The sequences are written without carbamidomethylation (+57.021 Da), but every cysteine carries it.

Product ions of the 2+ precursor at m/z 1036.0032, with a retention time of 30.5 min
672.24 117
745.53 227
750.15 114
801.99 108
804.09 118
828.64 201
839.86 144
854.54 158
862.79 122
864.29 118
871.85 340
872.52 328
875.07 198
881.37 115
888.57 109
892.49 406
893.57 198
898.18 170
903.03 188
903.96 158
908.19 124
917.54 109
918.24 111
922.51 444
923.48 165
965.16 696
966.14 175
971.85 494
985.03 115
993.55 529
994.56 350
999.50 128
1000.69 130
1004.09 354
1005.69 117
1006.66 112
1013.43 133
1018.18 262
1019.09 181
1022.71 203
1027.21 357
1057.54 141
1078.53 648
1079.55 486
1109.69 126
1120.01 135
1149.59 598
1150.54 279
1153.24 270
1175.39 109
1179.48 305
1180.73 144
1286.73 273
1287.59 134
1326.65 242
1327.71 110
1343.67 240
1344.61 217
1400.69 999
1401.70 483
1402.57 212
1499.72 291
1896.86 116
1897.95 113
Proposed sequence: AAWSK(fo)VGGHAGEFGAEALER
Confidence: 60%
Other candidates: AAWS(fo)KVGGHAGEFGAEALER [25%]
Localization is not certain.
Identified fragments, assuming the first: y7 745.53 | y16(2+) 828.64 | y17(2+) 871.85 | y8 892.49 | y8 M+1 893.57 | b9 922.51 | b9 M+1 923.48 | y18(2+) 965.16 | b10 993.55 | b10 M+1 994.56 | y19(2+) 1000.69 | p-H2O(2+) 1027.21 | y10 1078.53 | y10 M+1 1079.55 | y11 1149.59 | y11 M+1 1150.54 | b12 1179.48 | y12 1286.73 | y12 M+1 1287.59 | b13 1326.65 | b13 M+1 1327.71 | y13 1343.67 | y13 M+1 1344.61 | y14 1400.69 | y14 M+1 1401.70 | y15 1499.72 | b19 1896.86 | b19 M+1 1897.95

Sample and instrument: This one is from Equus caballus. The digest was prepared with trypsin. Data acquired on Orbitrap Fusion. Expect fragment mass errors of up to 0.5 m/z.